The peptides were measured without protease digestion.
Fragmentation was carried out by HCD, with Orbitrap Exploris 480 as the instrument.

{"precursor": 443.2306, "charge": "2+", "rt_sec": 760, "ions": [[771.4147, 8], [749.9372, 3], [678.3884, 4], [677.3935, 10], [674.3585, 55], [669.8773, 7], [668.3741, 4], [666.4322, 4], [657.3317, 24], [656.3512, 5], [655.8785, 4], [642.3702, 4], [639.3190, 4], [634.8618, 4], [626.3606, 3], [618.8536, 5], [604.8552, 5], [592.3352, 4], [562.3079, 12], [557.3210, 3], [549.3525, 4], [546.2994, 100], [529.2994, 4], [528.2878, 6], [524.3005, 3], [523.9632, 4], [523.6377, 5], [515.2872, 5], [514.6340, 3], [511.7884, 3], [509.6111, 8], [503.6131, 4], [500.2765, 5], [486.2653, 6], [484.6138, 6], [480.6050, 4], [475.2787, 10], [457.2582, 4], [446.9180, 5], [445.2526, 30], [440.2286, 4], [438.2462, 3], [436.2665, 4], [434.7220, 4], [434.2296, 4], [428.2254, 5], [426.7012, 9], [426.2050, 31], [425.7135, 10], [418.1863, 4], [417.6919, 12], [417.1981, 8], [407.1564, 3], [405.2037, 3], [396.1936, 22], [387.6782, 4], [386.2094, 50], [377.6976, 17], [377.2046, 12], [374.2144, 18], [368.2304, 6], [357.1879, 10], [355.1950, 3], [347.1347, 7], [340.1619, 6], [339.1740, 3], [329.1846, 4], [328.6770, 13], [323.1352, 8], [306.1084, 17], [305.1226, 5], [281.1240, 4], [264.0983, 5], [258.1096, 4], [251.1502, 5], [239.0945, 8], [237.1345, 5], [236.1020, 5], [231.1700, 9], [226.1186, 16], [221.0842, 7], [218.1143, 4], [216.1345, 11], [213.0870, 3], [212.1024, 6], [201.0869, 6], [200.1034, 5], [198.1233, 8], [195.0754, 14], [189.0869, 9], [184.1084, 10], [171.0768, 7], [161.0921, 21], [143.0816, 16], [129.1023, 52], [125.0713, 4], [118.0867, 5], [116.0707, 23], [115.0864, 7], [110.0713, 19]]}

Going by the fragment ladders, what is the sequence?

Precursor (2+) at m/z 443.2306: neutral mass 884.447 Da.

From the C-terminus, the y series, with water plus one proton (19.018) as its origin:
y2 218.1143: +199.0965 = tentatively A + Q, order unknown
y3 374.2144: +156.1001 = R
y4 445.2526: +71.0382 = A
y5 546.2994: +101.0468 = T
y6 674.3585: +128.0591 = Q
y7 771.4147: +97.0562 = P
End of the y ladder to MH+: 114.04 = N

b series, read from the N-terminus, beginning at a proton (1.007):
b2 212.1024: +211.0951 = tentatively N + P, order unknown
b3 340.1619: +128.0595 = Q

Sequence with mass gaps: NPQTAR{199.0965}.

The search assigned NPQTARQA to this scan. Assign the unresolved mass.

199.0965 Da is QA, whose residues add up to 199.096.
The peptide's calculated mass is 884.446 Da.

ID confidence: secure, 99%
Assignments: a_2 at 184.1084, b_2-NH3 at 195.0754, internal PQ-CO at 198.1233, y_2-H2O at 200.1034, y_2-NH3 at 201.0869, b_2 at 212.1024, y_2 at 218.1143, internal PQ at 226.1186, b_3-NH3 at 323.1352, y_6-H2O++ at 328.6770, b_3 at 340.1619, y_3-NH3 at 357.1879, y_3 at 374.2144, y_7-H2O++ at 377.2046, y_7-NH3++ at 377.6976, y_7++ at 386.2094, y_4-NH3 at 428.2254, parent-H2O++ at 434.2296, parent-NH3++ at 434.7220, y_4 at 445.2526, y_5-H2O at 528.2878, y_5 at 546.2994, y_6-H2O at 656.3512, y_6-NH3 at 657.3317, y_6 at 674.3585, y_7 at 771.4147